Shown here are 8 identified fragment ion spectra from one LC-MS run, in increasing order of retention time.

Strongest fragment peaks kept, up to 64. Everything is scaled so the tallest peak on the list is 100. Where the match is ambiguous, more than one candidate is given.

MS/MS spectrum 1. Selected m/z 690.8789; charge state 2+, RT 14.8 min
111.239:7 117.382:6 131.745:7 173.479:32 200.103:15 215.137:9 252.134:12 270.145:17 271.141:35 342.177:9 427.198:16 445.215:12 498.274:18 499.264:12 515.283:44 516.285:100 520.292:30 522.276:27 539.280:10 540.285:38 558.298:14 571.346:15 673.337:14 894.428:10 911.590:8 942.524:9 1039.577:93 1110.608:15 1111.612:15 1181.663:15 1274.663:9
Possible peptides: {"AQAAPNEKPEVVK": 0.90}
Fragment annotation:
b2: 200.103
b3: 271.141
b4: 342.177
y9²⁺: 520.292
y5: 571.346
y8: 942.524
y9: 1039.577
y10: 1110.608
y10 iso1: 1111.612

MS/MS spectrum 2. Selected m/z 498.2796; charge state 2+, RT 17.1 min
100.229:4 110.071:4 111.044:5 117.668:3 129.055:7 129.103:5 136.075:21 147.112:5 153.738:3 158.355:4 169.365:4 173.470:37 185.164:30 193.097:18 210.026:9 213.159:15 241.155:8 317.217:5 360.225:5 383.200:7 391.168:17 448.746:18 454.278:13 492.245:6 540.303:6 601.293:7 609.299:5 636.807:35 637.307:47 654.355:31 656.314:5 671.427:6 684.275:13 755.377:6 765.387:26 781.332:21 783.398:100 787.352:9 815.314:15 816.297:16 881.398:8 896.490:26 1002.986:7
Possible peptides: {"VLEAEHGLK": 0.99}
Fragment annotation:
Imm-H: 110.071
y1-H2O: 129.103
y1: 147.112
a2: 185.164
b2: 213.159
y3: 317.217
y7-H2O²⁺: 383.200
y8²⁺: 448.746
y4: 454.278
y6: 654.355
y7-H2O: 765.387
y7: 783.398
y8: 896.490

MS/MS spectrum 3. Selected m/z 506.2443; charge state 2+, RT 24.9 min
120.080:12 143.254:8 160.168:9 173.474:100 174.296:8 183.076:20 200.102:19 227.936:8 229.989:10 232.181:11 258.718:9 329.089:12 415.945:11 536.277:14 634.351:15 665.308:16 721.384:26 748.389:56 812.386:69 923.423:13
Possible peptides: {"AQFEELM[Oxidation]K": 0.90}
Fragment annotation:
Imm-F: 120.080
b2-NH3: 183.076
b2: 200.102
y4: 536.277
y5: 665.308
y6-CH4SO: 748.389
y6: 812.386
y7-NH3: 923.423

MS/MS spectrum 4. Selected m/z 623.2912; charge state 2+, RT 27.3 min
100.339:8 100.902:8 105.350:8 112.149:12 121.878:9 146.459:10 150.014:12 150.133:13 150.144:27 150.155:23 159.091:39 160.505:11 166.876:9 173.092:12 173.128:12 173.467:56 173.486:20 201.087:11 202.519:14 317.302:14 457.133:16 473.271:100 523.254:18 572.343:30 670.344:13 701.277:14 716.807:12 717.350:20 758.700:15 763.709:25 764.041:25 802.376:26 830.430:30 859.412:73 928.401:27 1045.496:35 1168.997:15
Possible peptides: {"AEWGDDVPQTK": 0.90}
Fragment annotation:
Imm-W: 159.091
a2: 173.092
b2: 201.087
y4: 473.271
y9²⁺: 523.254
y5: 572.343
y6-NH3: 670.344
y8: 859.412
y9: 1045.496

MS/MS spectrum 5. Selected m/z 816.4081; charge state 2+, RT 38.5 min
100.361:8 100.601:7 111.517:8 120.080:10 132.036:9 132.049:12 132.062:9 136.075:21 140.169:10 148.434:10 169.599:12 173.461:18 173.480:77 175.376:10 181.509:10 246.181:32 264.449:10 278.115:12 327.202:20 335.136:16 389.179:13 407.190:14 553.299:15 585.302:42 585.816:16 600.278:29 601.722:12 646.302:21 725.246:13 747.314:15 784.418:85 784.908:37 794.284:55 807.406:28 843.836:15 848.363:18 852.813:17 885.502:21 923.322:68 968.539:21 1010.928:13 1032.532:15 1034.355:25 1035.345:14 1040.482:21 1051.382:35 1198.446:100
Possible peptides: {"SDFIHM[Oxidation]TPGVGLDVK": 0.90}
Fragment annotation:
Imm-F: 120.080
y2: 246.181
y11²⁺: 585.302
b5: 600.278
b6: 747.314
precursor-H2O²⁺: 807.406
b7: 848.363
y9: 885.502
y10-CH4SO: 968.539
y10: 1032.532

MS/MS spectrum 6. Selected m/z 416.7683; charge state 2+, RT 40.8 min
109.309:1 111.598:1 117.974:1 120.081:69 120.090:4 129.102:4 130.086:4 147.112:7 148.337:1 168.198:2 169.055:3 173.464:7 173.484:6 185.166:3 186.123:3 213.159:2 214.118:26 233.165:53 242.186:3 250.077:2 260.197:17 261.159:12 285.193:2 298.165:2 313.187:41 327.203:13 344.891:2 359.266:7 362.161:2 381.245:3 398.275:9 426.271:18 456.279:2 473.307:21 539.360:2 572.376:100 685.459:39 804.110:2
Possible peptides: {"FLVNVIK": 0.99}
Fragment annotation:
Imm-F: 120.081
y1-H2O: 129.102
y1-NH3: 130.086
y1: 147.112
internal-LV-CO: 185.166
internal-VN-CO: 186.123
internal-LV: 213.159
internal-VN: 214.118
a2: 233.165
y2-H2O: 242.186
y2: 260.197
b2: 261.159
internal-VNV: 313.187
internal-LVN: 327.203
y3: 359.266
internal-LVNV: 426.271
y4-NH3: 456.279
y4: 473.307
y5: 572.376
y6: 685.459

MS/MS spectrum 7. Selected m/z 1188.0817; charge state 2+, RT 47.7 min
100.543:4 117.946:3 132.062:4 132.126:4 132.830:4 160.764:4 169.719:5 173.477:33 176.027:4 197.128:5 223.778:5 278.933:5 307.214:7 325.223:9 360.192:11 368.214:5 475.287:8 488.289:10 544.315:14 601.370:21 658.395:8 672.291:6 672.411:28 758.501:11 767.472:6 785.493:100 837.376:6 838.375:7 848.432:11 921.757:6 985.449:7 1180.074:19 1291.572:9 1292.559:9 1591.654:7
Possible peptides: {"KPVYLAIPSDSGYFSC[Carbamidomethyl]DASGLK": 0.90}
Fragment annotation:
internal-PV: 197.128
b3-H2O: 307.214
b3: 325.223
internal-PVY: 360.192
y5: 475.287
b4: 488.289
internal-PVYLA: 544.315
b5: 601.370
b6: 672.411
b7-H2O: 767.472
b7: 785.493
y8: 837.376
y12: 1291.572

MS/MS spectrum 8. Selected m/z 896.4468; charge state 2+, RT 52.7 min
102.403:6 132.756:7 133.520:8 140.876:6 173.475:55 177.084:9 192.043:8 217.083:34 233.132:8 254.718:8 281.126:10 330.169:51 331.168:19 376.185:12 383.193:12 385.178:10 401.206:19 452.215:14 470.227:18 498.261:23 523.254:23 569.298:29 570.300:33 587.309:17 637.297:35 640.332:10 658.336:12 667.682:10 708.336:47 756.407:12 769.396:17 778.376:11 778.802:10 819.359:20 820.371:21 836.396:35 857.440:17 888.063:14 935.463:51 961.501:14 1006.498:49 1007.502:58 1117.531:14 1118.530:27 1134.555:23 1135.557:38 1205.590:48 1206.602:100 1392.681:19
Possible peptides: {"SELASVAQAVQANFNDK": 0.99}
Fragment annotation:
b2: 217.083
b3: 330.169
y3: 376.185
b4-H2O: 383.193
b4: 401.206
b5-H2O: 470.227
y4: 523.254
b6-H2O: 569.298
b6: 587.309
y5: 637.297
b7-H2O: 640.332
y6: 708.336
y7: 836.396
b9: 857.440
y8: 935.463
y9: 1006.498
y9 iso1: 1007.502
y10-NH3: 1117.531
y10: 1134.555
y11: 1205.590

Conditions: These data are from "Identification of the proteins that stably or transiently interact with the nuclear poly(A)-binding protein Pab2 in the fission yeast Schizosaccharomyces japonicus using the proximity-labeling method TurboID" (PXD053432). The sample under study is from Schizosaccharomyces japonicus. Recorded for this sample: material: vegetative cells; genotype: Pab2-TurboID fusion; treatment: bait: Pab2-TurboID proximity labeling; extract: streptavidin enrichment of biotinylated proteins. Proteolytic enzyme: trypsin. Spectra were acquired by HCD fragmentation; the instrument was Orbitrap Fusion.